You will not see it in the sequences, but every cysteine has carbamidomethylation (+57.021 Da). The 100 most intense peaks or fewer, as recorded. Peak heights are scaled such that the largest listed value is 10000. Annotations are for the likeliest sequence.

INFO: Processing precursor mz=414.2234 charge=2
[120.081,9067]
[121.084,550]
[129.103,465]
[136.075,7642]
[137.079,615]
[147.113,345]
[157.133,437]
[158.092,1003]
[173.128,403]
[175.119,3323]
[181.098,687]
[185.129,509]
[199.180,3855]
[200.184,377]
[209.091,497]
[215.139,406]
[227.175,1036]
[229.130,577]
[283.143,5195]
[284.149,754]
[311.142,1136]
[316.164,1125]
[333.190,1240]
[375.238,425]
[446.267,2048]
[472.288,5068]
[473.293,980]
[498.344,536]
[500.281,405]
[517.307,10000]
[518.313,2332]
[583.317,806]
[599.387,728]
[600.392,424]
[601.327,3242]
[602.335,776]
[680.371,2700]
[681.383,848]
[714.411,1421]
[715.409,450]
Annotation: [(175.119, "y1 +R"), (333.190, "y3 +SA"), (446.267, "y4 +L"), (517.307, "y5 +A"), (680.371, "y6 +Y"), (311.142, "b2 +FY"), (158.092, "y1-NH3"), (229.130, "y2-NH3"), (316.164, "y3-NH3"), (500.281, "y5-NH3"), (283.143, "a2"), (157.133, "internal AL-CO"), (185.129, "internal AL"), (120.081, "immonium F"), (136.075, "immonium Y"), (121.084, "immonium F M+1"), (137.079, "immonium Y M+1"), (284.149, "a2 M+1"), (518.313, "y5 M+1")]
Peptide: FYALSAR
Match probability: 0.99
Other contenders: none
PTMs: none; Chemical formula: C39H58N10O10; Explained intensity: 68%; Measured neutral mass: 826.432 Da; Residues whose order the peaks leave open: S5-A6

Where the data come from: Taxon: Rattus norvegicus. The sample: material: neonatal cardiomyocyte and sympathetic neuron co-culture cells; treatment: co-culture with sympathetic stellate neurons. Protein digestion was performed with trypsin. Mass spectrometer used: Q Exactive.